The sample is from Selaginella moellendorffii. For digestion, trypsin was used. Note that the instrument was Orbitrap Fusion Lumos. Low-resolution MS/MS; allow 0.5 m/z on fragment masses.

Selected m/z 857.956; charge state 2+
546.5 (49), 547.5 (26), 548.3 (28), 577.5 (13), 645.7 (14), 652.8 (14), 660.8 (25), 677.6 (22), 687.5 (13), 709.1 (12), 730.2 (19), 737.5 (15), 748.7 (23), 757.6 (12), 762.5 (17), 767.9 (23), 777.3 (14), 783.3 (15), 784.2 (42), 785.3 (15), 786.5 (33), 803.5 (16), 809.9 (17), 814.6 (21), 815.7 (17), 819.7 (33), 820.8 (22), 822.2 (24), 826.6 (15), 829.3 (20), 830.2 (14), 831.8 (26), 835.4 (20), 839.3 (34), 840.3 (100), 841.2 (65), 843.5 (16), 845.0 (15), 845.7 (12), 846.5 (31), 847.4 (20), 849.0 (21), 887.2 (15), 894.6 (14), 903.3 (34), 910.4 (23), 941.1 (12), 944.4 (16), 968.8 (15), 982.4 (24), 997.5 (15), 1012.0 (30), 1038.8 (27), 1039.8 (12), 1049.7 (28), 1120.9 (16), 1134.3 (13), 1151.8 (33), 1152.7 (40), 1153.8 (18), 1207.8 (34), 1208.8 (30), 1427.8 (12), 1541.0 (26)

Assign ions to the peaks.
* 677.6 = y5
* 748.7 = y6 +A
* 819.7 = y7 +A
* 1049.7 = y9 +TE
* 1207.8 = y11 +SA
* 1038.8 = b11
* 1427.8 = b14 +EM[Oxidation]I
* 1541.0 = b15 +L
* 577.5 = b6-H2O
* 820.8 = y7+i
* 1039.8 = b11+i
* 1208.8 = y11+i

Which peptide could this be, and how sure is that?
[Gln->pyro-Glu]-QAVILSATEAAEM[Oxidation]ILR (99%)